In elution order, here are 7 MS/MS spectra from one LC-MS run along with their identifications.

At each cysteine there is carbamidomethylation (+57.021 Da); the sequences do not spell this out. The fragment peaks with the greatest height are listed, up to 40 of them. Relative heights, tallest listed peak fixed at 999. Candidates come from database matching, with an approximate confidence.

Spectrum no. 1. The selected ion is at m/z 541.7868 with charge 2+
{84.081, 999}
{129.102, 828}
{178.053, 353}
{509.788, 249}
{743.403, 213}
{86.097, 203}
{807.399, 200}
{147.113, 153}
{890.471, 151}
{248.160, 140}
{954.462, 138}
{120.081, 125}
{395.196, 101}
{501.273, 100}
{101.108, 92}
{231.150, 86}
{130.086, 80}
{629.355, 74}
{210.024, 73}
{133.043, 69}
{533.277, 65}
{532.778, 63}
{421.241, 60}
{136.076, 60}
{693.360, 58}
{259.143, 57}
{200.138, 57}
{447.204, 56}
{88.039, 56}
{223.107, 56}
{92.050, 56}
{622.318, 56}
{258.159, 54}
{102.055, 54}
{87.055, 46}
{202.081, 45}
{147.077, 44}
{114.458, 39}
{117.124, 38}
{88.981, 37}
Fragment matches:
* 147.113 = y1+ +K
* 248.160 = y2+ +T
* 395.196 = y3+ +M(ox)
* 622.318 = y5+ +NL
* 693.360 = y6+ +A
* 807.399 = y7+ +N
* 954.462 = y8+ +F
* 129.102 = y1-H2O+
* 130.086 = y1-NH3+
* 743.403 = y7-CH4SO+
* 890.471 = y8-CH4SO+
* 258.159 = b2-H2O+
* 259.143 = b2-NH3+
* 101.108 = a1+
* 509.788 = precursor-CH4SO++
* 532.778 = precursor-H2O++
* 533.277 = precursor-NH3++
* 84.081 = imm(K-NH3)
* 86.097 = imm(L/I)
* 87.055 = imm(N)
* 120.081 = imm(F)
Peptide candidates:
- KFNANLM(ox)TK (99%)
Elemental formula: C47H79N13O14S
Bonds covered: 7 of 8
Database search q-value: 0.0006
Observed mass: 1081.559 Da

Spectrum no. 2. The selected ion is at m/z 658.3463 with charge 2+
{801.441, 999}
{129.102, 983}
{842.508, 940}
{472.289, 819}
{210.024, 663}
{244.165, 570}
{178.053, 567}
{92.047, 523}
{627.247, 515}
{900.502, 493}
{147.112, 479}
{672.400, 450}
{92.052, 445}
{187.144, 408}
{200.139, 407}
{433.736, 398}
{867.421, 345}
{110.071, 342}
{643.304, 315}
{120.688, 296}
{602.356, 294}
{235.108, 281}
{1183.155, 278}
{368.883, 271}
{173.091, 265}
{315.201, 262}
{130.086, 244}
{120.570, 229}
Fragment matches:
* 147.112 = y1+ +K
* 244.165 = y2+ +P
* 315.201 = y3+ +A
* 602.356 = y6+ +SSL
* 801.441 = y9+ +GAA
* 900.502 = y10+ +V
* 173.091 = b2+ +AT
* 643.304 = b8+
* 129.102 = y1-H2O+
* 130.086 = y1-NH3+
Peptide candidates:
- ATGGEVGAASSLAPK (99%)
Elemental formula: C55H94N16O21
Bonds covered: 8 of 14
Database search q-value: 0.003
Observed mass: 1314.678 Da

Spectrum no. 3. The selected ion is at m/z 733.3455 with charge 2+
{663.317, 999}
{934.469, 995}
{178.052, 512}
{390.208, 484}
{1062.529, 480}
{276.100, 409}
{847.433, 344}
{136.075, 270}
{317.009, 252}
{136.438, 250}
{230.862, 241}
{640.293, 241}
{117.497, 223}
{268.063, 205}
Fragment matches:
* 390.208 = y4+
* 663.317 = y6+ +SW
* 847.433 = y8+ +AI
* 934.469 = y9+ +S
* 1062.529 = y10+ +Q
* 276.100 = b3+ +AGM(ox)
Peptide candidates:
- AGM(ox)QQSAISWGTGR (90%)
Elemental formula: C60H96N20O21S
Bonds covered: 6 of 13
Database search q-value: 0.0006
Observed mass: 1464.676 Da

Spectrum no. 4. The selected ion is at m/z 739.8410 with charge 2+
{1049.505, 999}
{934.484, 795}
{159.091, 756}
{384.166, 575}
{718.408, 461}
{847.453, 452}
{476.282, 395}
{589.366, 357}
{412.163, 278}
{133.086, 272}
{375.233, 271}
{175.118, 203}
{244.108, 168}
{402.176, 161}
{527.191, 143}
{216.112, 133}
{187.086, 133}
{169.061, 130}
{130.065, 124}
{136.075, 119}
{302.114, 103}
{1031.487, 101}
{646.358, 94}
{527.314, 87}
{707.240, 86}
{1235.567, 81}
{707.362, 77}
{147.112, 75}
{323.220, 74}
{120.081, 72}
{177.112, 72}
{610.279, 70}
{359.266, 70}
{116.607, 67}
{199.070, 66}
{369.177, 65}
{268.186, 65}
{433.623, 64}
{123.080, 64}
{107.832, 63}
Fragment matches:
* 175.118 = y1+ +R
* 375.233 = y3+ +SL
* 476.282 = y4+ +T
* 589.366 = y5+ +L
* 718.408 = y6+ +E
* 847.453 = y7+ +E
* 934.484 = y8+ +S
* 1049.505 = y9+ +D
* 1235.567 = y10+ +W
* 1031.487 = y9-H2O+
* 169.061 = b2-H2O+
* 412.163 = b4-H2O+
* 527.191 = b5-H2O+
* 216.112 = int(GW-CO)
* 244.108 = int(GW)
* 302.114 = int(WD)
* 159.091 = imm(W)
Peptide candidates:
- EGGWDSEELTSLR (99%)
Elemental formula: C62H95N17O25
Bonds covered: 9 of 12
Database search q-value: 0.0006
Observed mass: 1477.667 Da

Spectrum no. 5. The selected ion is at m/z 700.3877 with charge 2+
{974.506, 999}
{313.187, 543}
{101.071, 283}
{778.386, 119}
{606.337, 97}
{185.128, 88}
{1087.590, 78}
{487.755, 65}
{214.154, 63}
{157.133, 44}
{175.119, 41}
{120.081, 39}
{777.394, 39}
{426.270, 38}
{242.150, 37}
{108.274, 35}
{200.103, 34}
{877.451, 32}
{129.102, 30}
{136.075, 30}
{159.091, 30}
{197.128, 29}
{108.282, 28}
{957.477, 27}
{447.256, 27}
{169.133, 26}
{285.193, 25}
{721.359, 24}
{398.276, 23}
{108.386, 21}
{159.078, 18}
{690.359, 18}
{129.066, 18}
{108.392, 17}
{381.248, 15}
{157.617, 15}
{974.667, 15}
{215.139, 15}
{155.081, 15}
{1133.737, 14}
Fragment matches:
* 175.119 = y1+ +R
* 606.337 = y5+
* 721.359 = y6+ +D
* 778.386 = y7+ +G
* 877.451 = y8+ +V
* 974.506 = y9+ +P
* 487.755 = y9++
* 1087.590 = y10+ +I
* 185.128 = b2+ +IA
* 313.187 = b3+ +Q
* 426.270 = b4+ +I
* 957.477 = y9-NH3+
* 157.133 = a2+
* 285.193 = a3+
* 398.276 = a4+
* 169.133 = int(PV-CO)
* 197.128 = int(PV)
* 200.103 = int(AQ)
* 214.154 = int(QI-CO)
* 242.150 = int(QI)
* 101.071 = imm(Q)
* 120.081 = imm(F)
Peptide candidates:
- IAQIPVGDNFLGR (99%)
Elemental formula: C63H102N18O18
Bonds covered: 8 of 12
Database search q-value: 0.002
Observed mass: 1398.761 Da

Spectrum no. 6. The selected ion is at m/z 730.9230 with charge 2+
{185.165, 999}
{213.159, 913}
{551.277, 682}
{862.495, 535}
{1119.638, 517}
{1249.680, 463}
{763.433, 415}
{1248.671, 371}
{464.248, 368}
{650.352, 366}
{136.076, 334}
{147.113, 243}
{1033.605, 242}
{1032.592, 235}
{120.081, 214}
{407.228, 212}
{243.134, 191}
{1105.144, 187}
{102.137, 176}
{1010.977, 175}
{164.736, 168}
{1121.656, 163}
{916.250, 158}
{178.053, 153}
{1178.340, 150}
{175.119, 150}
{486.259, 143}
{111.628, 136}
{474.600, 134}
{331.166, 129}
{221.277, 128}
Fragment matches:
* 147.113 = y1+ +K
* 407.228 = y3+ +PY
* 464.248 = y4+ +G
* 551.277 = y5+ +S
* 650.352 = y6+ +V
* 763.433 = y7+ +L
* 862.495 = y8+ +V
* 1032.592 = y10+ +GL
* 1119.638 = y11+ +S
* 1248.671 = y12+ +E
* 213.159 = b2+ +VL
* 486.259 = b5+ +ESG
* 185.165 = a2+
* 243.134 = int(LE)
* 136.076 = imm(Y)
* 1249.680 = y12+ isotope
Peptide candidates:
- VLESGLVLVSGPYK (99%)
Elemental formula: C68H113N15O20
Bonds covered: 11 of 13
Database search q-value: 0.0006
Observed mass: 1459.831 Da

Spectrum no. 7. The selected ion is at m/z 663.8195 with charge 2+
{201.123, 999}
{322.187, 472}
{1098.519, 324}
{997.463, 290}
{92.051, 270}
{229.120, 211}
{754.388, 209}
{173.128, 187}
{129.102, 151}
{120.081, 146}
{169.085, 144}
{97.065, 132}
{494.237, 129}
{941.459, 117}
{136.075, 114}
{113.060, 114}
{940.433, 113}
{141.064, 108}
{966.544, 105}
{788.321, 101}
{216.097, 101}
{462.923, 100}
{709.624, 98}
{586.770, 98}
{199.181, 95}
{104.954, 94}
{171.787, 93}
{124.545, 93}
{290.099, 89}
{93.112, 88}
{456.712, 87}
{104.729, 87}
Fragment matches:
* 322.187 = y2+ +FR
* 494.237 = y4+ +GD
* 754.388 = y6+ +FI
* 997.463 = y9+ +GGE
* 1098.519 = y10+ +T
* 229.120 = b2+ +DI
* 201.123 = a2+
* 216.097 = int(TGG)
* 120.081 = imm(F)
Peptide candidates:
- DITGGEFIGDFR (90%)
Elemental formula: C59H87N15O20
Bonds covered: 5 of 11
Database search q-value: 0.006
Observed mass: 1325.624 Da

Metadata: Sample details: organism: bacterioplankton community (unclassified bacteria); material: seawater, 0.2-3 µm filter fraction (free-living bacteria); setting: coastal North Sea, 1 m depth, spring phytoplankton bloom; time: sampling day 7; time of day: 9 pm (late); fraction: gel slice 20. Protein digestion was performed with trypsin. The mass spectrometer used was Q Exactive, with HCD as the fragmentation method.